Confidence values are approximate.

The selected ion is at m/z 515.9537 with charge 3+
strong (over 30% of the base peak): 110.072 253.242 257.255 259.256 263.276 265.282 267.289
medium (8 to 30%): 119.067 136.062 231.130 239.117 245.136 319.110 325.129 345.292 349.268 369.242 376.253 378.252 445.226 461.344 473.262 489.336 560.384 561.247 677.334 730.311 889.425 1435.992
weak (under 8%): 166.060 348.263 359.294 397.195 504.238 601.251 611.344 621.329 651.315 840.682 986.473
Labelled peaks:
110.072 imm(H)
348.263 a1
376.253 b1
445.226 y7^2
461.344 a2
489.336 b2
561.247 y4-NH3
889.425 y7
986.473 y8
Suggested sequence: [TMTpro]-ALAPPDVHHER
Reliability: 90%
Modified residues: a TMTpro tag on the N-terminus | Theoretical neutral mass: 1544.8384 Da | Precursor mass error: +0.6 ppm | Intensity explained: 19% | Backbone bonds with an ion: 4 of 10 | From protein: Zinc transporter (Slc30a7, G3ID61) | Protein's organism: Cricetulus griseus | Neutral mass: 1544.839 Da

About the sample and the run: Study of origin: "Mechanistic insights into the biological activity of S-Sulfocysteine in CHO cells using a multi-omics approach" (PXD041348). Organism: Cricetulus griseus. Conditions of this sample: run type: fraction series; strain: CHO-K1 GS; material: cells; extract: tryptic peptides, high pH reversed-phase fraction; fraction: fraction 2. The proteins underwent trypsin digestion. MS/MS acquired on timsTOF Pro.